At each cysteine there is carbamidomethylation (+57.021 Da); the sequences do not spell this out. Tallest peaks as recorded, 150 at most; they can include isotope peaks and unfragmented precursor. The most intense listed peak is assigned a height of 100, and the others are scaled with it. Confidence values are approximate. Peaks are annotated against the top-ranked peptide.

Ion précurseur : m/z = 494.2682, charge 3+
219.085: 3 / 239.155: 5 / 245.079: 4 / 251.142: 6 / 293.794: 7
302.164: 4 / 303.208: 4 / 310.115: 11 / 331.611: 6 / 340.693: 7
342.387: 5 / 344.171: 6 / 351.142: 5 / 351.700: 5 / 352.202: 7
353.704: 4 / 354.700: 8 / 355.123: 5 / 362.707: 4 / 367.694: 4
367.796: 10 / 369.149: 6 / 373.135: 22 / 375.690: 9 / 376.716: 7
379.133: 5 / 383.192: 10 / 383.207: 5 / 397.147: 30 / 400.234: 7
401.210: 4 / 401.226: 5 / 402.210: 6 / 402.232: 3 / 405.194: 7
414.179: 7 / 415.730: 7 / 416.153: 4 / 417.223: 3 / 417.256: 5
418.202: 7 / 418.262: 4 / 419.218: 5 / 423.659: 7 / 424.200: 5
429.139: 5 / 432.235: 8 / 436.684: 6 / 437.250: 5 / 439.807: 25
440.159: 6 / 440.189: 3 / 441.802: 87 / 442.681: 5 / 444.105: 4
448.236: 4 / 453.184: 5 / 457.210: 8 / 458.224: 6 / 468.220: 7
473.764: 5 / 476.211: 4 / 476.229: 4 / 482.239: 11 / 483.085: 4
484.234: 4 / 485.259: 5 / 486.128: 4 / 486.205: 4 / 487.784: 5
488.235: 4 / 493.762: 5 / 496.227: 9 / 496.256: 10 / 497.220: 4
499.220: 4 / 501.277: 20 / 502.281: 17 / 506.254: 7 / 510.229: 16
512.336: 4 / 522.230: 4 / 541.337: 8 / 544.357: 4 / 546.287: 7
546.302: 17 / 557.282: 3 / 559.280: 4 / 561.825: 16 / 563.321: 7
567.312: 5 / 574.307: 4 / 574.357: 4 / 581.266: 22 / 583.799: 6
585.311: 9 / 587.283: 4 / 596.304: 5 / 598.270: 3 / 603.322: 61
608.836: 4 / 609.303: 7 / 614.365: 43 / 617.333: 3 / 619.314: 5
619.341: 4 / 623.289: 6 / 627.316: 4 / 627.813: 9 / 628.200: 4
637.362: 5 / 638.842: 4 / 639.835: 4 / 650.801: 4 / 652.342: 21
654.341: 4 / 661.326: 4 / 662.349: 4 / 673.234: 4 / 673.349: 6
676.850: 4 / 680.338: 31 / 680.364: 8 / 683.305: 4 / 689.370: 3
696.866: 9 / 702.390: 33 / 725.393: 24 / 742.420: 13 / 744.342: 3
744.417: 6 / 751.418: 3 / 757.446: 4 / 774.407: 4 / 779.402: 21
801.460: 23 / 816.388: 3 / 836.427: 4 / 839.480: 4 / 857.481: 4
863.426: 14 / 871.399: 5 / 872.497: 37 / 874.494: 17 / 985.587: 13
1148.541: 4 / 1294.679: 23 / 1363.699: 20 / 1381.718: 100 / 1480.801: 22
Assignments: 303.21 y_2 +RK, 417.26 y_3 +N, 546.30 y_4 +E, 603.32 y_5 +G, 302.16 y_5 2+, 702.39 y_6 +V, 351.70 y_6 2+, 801.46 y_7 +V, 401.23 y_7 2+, 872.50 y_8 +A, 985.59 y_9 +I, 561.83 y_10 2+ +H, 619.34 y_11 2+ +D, 1294.68 y_12 +G, 432.24 y_12 3+, 1381.72 y_13 +S, 609.30 b_6, 680.34 b_7 +A, 779.40 b_8 +V, 400.23 y_3-NH3, 585.31 y_5-H2O, 638.84 y_12-H2O 2+, 1363.70 y_13-H2O, 652.34 a_7, 310.12 internal GDH, 397.15 internal SGDH
Peptide: VSGDHIAVVGENRK
Match confidence: firm
Elemental formula: C62H105N21O21 | Mass error: +2.3 ppm | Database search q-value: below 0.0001 | Protein: DNA topoisomerase 4 subunit A (parC, Q57DZ5) | Organism: Brucella abortus | Neutral mass: 1479.783 Da | Order not fixed by the main ion series: R13-K14

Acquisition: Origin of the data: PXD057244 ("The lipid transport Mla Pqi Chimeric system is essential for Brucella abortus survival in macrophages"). Sampled organism(s): Brucella abortus. Sample conditions: material: cell lysate; extract: Strep-tag affinity pull-down of MpcA (MagStrep XT beads). Protease: trypsin. Mass spectrometer used: timsTOF Pro.